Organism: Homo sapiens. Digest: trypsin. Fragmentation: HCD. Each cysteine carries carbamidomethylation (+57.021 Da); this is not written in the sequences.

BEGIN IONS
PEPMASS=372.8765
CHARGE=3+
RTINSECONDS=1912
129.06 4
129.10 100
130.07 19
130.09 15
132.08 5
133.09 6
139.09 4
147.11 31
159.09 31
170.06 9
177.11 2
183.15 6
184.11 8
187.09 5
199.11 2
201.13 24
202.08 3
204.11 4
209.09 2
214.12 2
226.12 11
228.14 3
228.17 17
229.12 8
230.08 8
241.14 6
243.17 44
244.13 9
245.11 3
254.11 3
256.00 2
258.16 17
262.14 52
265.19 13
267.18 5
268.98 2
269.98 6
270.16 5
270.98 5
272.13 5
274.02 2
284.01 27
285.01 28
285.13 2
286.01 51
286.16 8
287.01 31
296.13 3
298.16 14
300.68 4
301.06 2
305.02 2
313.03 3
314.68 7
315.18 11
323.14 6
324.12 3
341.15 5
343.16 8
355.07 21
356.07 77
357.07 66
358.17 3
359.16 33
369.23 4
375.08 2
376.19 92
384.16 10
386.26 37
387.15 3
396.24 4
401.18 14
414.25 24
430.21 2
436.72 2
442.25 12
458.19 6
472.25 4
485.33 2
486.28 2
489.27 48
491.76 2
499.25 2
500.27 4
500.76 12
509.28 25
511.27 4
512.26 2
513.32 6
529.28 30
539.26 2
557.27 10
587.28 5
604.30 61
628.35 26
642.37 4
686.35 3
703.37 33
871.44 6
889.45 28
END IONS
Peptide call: VKWVDINDK
Assignment confidence: high
Other candidates: none close
PTMs: none
Chemical formula: C51H81N13O15
Share of listed intensity explained: 60%
Source protein: ADP-ribose pyrophosphatase, mitochondrial (NUDT9, Q9BW91)
Protein's organism: Homo sapiens
Neutral mass: 1115.608 Da
Residues the ladder does not order: none
Fragment ions: y1 147.11, y2 262.14, y3 376.19, y4 489.27, y5 604.30, y6 703.37, y7 889.45, y8²⁺ 509.28, b2 228.17, b3 414.25, b4 513.32, b5 628.35, b5²⁺ 314.68, y1-H2O 129.10, y1-NH3 130.09, y2-H2O 244.13, y2-NH3 245.11, y3-H2O 358.17, y3-NH3 359.16, y4-NH3 472.25, y5-NH3 587.28, y6-NH3 686.35, y7-H2O 871.44, y7-NH3²⁺ 436.72, y8-H2O²⁺ 500.27, y8-NH3²⁺ 500.76, b3-H2O 396.24, a3 386.26, a4 485.33, internal DI-CO 201.13, internal ND-CO 202.08, internal IN 228.14, internal DI 229.12, internal ND 230.08, internal WV-CO 258.16, internal WV 286.16, internal KW 315.18, internal DIN 343.16, internal WVD 401.18, internal DIND 458.19, internal KWVD 529.28, imm. W 159.09